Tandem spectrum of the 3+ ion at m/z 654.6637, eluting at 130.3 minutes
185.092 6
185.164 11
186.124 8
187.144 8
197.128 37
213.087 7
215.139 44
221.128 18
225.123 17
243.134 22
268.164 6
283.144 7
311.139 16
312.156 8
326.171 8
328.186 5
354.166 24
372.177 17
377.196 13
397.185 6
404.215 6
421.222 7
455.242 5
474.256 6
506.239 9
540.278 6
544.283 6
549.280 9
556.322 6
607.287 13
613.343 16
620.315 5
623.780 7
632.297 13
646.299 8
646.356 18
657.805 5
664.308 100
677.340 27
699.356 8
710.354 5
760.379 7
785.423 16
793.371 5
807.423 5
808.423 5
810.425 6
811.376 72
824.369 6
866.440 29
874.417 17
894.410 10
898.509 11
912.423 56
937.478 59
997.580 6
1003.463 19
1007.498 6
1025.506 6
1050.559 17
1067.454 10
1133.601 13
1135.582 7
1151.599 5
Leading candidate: KPVASYYGALTFGTEAMR, 99%
Elemental formula: C89H136N22O26S | Calculated mass: 1960.9717 Da | Precursor mass error: -1.2 ppm | From protein: Glutamine synthetase (glnA, Q8KCK4) | Observed mass: 1960.969 Da | Residues the ladder does not order: K1-Y6, Y7-G8, A16-R18
Fragment assignments: 664.308 y6, 811.376 y7, 937.478 b9, 912.423 y8, 215.139 internal-LT, 197.128 internal-PV, 866.440 b8, 646.356 b6, 1050.559 b10, 1133.601 b11-18, 607.287 y5, 377.196 y3, 894.410 y8-18, 506.239 y4, 187.144 internal-LT-28, 646.299 y6-18, 268.164 internal-PVA, 1025.506 y9, 1007.498 y9-18, 397.185 y7-18(2+), 793.371 y7-18, 1151.599 b11
Another precursor seems to contribute: EIELVDPVENM[Oxidation]GAQM[Oxidation]VR/3 at m/z 654.65, with 243.134 b2, 372.177 b3, 421.222 y3, 549.280 y4, 620.315 y5, 677.340 y6, 699.356 b6, 824.369 y7, 1067.454 y9

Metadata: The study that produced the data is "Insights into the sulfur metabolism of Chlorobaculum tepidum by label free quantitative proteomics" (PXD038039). The analysed material came from Chlorobaculum tepidum TLS. The sample: material: whole cell lysate; time: 40 hours post incubation. For digestion, trypsin was used. Precursor fragmentation: HCD.